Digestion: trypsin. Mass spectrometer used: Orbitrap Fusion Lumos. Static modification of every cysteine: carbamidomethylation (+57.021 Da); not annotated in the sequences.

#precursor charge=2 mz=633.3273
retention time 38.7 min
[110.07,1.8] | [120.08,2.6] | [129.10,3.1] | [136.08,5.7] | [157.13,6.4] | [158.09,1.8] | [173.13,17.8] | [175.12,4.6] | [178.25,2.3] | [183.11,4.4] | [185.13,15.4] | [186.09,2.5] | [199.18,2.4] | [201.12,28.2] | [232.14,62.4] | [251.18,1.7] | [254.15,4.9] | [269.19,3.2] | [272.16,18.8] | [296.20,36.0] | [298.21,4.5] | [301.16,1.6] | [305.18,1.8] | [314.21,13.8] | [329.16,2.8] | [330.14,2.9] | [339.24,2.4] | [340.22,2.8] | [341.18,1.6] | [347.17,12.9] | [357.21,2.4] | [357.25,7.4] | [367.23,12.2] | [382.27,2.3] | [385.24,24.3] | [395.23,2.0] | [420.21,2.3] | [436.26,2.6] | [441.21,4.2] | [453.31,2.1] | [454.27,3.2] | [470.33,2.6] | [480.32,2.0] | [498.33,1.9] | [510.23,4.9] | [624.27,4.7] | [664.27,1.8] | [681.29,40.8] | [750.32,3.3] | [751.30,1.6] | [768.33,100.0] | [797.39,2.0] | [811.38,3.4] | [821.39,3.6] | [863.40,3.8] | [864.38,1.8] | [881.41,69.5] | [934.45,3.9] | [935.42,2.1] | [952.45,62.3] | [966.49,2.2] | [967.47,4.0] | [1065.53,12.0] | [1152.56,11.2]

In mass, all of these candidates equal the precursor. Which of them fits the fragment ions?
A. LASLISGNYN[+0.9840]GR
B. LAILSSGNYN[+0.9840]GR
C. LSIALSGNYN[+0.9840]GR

Best fit: C

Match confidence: 0.99
Explained peaks:
imm. Y: 136.08
int(IA-CO): 157.13
y1-NH3: 158.09
a2: 173.13
y1: 175.12
b2-H2O: 183.11
int(IA): 185.13
b2: 201.12
y2: 232.14
int(SIA-H2O): 254.15
int(SIA): 272.16
b3-H2O: 296.20
int(IAL): 298.21
b3: 314.21
y3-H2O: 329.16
y3-NH3: 330.14
y3: 347.17
a4: 357.25
b4-H2O: 367.23
b4: 385.24
y8++: 441.21
a5: 470.33
b5-H2O: 480.32
b5: 498.33
y4: 510.23
y5: 624.27
y6-NH3: 664.27
y6: 681.29
y7-H2O: 750.32
y7-NH3: 751.30
y7: 768.33
y8-H2O: 863.40
y8-NH3: 864.38
y8: 881.41
y9-NH3: 935.42
y9: 952.45
y10: 1065.53
y11: 1152.56